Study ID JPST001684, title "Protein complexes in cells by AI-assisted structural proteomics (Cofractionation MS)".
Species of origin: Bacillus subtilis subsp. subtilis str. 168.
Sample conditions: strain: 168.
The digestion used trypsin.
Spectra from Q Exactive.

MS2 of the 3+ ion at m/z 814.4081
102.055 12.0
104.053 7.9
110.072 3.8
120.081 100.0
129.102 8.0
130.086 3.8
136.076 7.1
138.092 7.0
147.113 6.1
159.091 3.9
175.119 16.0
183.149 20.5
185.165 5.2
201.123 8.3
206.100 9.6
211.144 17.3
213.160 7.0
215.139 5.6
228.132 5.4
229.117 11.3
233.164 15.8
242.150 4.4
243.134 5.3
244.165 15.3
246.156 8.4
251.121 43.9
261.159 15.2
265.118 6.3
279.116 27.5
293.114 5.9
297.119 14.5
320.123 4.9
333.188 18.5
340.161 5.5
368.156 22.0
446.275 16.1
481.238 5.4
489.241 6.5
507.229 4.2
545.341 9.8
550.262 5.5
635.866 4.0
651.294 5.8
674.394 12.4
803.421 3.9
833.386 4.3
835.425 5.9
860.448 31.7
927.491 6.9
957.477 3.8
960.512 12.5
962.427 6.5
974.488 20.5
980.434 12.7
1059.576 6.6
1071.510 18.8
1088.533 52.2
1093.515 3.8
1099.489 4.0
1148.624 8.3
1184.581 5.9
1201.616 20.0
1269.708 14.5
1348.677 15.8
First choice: MFLDASSVEIFINNGEEVLSAR (confidence 0.99)
Modifications: none; Formula: C107H169N27O36S; Monoisotopic mass: 2440.1944 Da; Backbone bonds with an ion: 14 of 21; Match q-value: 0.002; Organism: Bacillus subtilis; Neutral mass: 2440.202 Da; Peptide ends: one end was not made by the enzyme; Order not fixed by the main ion series: M1-F2, L3-D4, A5-E9
Identified fragments:
102.055 E immonium
104.053 M immonium
120.081 F immonium
175.119 y1
185.165 int(VL-CO)
201.123 int(LS)
213.160 int(VL)
215.139 int(EI-CO)
228.132 int(IN)
229.117 int(LD)
233.164 int(FL-CO)
243.134 int(EI)
246.156 y2
251.121 a2
261.159 int(FL)
279.116 b2
333.188 y3
446.275 y4
489.241 int(FINN)
507.229 b4
545.341 y5
803.421 y7
833.386 b8-H2O
860.448 y8
962.427 b9-H2O
974.488 y9
980.434 b9
1071.510 y10-NH3
1088.533 y10
1093.515 b10
1184.581 y11-NH3
1201.616 y11
1348.677 y12